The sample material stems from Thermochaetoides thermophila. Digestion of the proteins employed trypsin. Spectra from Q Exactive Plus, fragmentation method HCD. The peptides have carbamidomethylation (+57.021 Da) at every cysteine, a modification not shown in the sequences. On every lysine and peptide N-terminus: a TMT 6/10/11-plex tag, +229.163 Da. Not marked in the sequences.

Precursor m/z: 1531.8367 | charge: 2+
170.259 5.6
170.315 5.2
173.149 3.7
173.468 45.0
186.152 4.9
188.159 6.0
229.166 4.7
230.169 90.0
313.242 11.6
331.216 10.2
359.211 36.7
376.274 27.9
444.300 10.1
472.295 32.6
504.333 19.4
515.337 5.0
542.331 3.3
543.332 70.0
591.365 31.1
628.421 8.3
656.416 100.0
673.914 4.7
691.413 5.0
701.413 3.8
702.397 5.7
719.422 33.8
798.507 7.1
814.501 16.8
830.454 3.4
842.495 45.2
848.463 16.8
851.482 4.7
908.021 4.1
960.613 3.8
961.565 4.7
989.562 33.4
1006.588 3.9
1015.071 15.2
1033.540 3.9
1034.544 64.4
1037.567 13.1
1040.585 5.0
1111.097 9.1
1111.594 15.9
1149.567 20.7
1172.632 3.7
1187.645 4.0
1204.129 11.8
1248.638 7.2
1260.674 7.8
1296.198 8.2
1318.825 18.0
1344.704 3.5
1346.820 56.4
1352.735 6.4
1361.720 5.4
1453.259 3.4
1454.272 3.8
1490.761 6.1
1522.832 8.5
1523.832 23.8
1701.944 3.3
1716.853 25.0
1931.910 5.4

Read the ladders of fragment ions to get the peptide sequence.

With a charge of 2+, the precursor at m/z 1531.8367 amounts to 3061.659 Da as a neutral molecule.

y ladder as read from the C-terminus, with water plus a proton (19.018) as the base:
y1 376.274: +357.256 = K(+229.16)
y2 504.333: +128.059 = Q
y3 591.365: +87.032 = S
y4 719.422: +128.057 = Q
y5 848.463: +129.041 = E
y6 1034.544: +186.081 = W
y7 1149.567: +115.023 = D
y8 1248.638: +99.071 = V
y9 1361.720: +113.082 = L/I
y10 1490.761: +129.041 = E
y12 1716.853: +226.092 = a mass that would fit E + P
Last y -> MH+ (whole peptide): 1345.81 = a gap, left open

b series, read from the N-terminus, starting from a proton (1.007):
b1 359.211: +358.204 = E with the terminal +229.16
b2 472.295: +113.084 = L/I
b3 543.332: +71.037 = A
b4 656.416: +113.084 = L/I
b5 842.495: +186.079 = W
b6 989.562: +147.067 = F
b7 1346.820: +357.258 = K(+229.16)
b 1701.944: +355.124 = a gap, left open

So far the sequence reads ELALWFK[gap 226.092]ELVDWEQSQK, with masses in place of the unread parts. Each L may be isoleucine.

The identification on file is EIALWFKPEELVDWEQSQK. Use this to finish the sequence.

Gap 226.092 -> PE (226.095)
The peptide's calculated mass is 3061.673 Da.

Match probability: 0.99
Annotation: whole tag (230.169), a1 (331.216), b1 (359.211), y1 (376.274), a2 (444.300), b2 (472.295), y2 (504.333), a3 (515.337), b3 (543.332), y3 (591.365), a4 (628.421), b4 (656.416), int. WFK (691.413), y4-H2O (701.413), y4-NH3 (702.397), y4 (719.422), a5 (814.501), y5-H2O (830.454), b5 (842.495), y5 (848.463), b10++ (851.482), b11++ (908.021), a6 (961.565), b6 (989.562), b13++ (1015.071), y6 (1034.544), y13++ (1037.567), y14++ (1111.097), y14++ 13C (1111.594), y7 (1149.567), b15++ (1172.632), y15++ (1204.129), y8 (1248.638), y16++ (1260.674), y17++ (1296.198), a7 (1318.825), y9-NH3 (1344.704), b7 (1346.820), y18++ (1352.735), y9 (1361.720), y10 (1490.761), prec-H2O++ (1522.832), b10 (1701.944), y12 (1716.853)